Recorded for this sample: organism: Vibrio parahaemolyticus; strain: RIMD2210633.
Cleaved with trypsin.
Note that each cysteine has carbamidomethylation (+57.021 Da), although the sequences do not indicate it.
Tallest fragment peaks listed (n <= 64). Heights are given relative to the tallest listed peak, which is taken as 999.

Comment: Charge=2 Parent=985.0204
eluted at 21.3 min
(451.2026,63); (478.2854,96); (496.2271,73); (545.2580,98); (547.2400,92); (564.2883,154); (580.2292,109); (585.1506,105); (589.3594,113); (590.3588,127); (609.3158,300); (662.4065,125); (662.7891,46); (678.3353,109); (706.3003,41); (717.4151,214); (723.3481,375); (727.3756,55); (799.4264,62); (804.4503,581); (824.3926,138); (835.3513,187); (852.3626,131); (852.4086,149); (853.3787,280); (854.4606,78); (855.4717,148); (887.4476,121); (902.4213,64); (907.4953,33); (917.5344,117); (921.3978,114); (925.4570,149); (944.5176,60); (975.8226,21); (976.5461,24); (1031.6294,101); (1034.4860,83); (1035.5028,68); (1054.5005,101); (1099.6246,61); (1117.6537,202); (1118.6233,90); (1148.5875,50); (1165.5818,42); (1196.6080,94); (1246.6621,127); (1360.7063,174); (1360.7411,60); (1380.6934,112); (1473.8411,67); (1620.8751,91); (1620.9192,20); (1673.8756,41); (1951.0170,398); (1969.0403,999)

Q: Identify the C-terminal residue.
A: K = lysine.

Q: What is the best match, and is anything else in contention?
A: FNSFINESLLSGAIDTLK [confident]

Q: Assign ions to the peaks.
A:
589.3594: y5
717.4151: y7
804.4503: y8
917.5344: y9
1117.6537: y11
1360.7411: y13
1473.8411: y14
1620.8751: y15
854.4606: y16++
496.2271: b4
609.3158: b5
723.3481: b6
852.4086: b7
1165.5818: b10
1380.6934: b13
1099.6246: y11-H2O
835.3513: b7-NH3
921.3978: b8-H2O
1034.4860: b9-H2O
1035.5028: b9-NH3
1148.5875: b10-NH3
824.3926: a7
1969.0403: parent

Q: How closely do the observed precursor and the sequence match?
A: Taking 985.0175 as the calculated m/z, the error equals +3.0 ppm.